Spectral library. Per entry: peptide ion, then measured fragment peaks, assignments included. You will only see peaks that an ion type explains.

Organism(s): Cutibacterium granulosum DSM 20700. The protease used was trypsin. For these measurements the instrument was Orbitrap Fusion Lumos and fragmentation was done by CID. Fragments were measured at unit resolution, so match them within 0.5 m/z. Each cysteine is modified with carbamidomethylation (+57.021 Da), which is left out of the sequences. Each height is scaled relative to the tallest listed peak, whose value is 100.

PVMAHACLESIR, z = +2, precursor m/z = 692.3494
197.14 5 b2
328.15 27 b3
371.23 8 a4
375.27 26 y3
399.26 21 b4
493.43 24 y8 2+
504.34 11 y4
508.37 16 a5
518.32 8 b5-H2O
536.28 43 b5
537.32 10 b5 isotope
594.48 88 y10 2+
607.32 37 b6
683.58 53 prec-H2O 2+
759.49 7 y6-H2O
767.43 10 b7
777.43 57 y6
778.44 16 y6 isotope
848.54 86 y7
849.49 30 y7 isotope
880.48 13 b8
985.57 100 y8
986.56 33 y8 isotope
1009.54 22 b9
1010.45 11 b9 isotope
1056.58 38 y9
1057.56 21 y9 isotope
1187.65 20 y10
1188.65 18 y10 isotope
How sure: 99%